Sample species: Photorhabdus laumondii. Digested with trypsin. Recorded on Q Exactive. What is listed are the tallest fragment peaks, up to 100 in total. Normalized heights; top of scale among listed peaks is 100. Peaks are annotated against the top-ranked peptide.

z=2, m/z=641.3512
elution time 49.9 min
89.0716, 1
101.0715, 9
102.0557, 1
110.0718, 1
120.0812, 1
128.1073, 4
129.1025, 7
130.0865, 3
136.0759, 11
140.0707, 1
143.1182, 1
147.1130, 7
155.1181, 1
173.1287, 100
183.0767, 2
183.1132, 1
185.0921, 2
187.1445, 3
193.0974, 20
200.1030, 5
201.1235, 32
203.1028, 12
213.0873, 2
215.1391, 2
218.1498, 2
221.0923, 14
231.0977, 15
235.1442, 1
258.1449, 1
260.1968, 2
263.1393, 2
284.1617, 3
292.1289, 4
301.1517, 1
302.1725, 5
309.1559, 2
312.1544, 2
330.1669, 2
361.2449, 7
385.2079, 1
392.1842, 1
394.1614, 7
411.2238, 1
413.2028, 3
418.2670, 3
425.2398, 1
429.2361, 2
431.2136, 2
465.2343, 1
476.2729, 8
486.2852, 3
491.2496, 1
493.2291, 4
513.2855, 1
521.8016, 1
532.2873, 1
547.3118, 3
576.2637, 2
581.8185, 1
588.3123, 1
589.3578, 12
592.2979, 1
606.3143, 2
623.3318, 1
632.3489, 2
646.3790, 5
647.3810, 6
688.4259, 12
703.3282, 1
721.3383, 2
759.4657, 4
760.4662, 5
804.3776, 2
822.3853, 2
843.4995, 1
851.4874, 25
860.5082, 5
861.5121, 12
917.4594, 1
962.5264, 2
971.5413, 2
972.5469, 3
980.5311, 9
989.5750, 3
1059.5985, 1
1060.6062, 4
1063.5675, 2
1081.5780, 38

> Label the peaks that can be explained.
147.1130 y1
260.1968 y2
361.2449 y3
476.2729 y4
589.3578 y5
688.4259 y6
851.4874 y7
980.5311 y8
1081.5780 y9
201.1235 b2
302.1725 b3
431.2136 b4
129.1025 y1-H2O
130.0865 y1-NH3
962.5264 y8-H2O
1063.5675 y9-H2O
532.2873 y9-H2O++
581.8185 y10-H2O++
183.1132 b2-H2O
284.1617 b3-H2O
413.2028 b4-H2O
576.2637 b5-H2O
173.1287 a2
632.3489 p-H2O++
187.1445 int(TI-CO)
203.1028 int(TE-CO)
213.0873 int(TE-H2O)
215.1391 int(TI)
231.0977 int(TE)
235.1442 int(YV-CO)
263.1393 int(YV)
312.1544 int(VTE-H2O)
330.1669 int(VTE)
392.1842 int(EYV)
394.1614 int(TEY)
429.2361 int(VLDT)
491.2496 int(YVLD)
493.2291 int(VTEY)
102.0557 imm(E)
136.0759 imm(Y)

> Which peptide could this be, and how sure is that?
TVTEYVLDTIK (99%)
Probable second peptide in the scan: GYAQTIVESLAK [z=2] - y2 218.1498, b2 221.0923, b3 292.1289, y4 418.2670, y5 547.3118, y6 646.3790, y7 759.4657, y8 860.5082, y10 1059.5985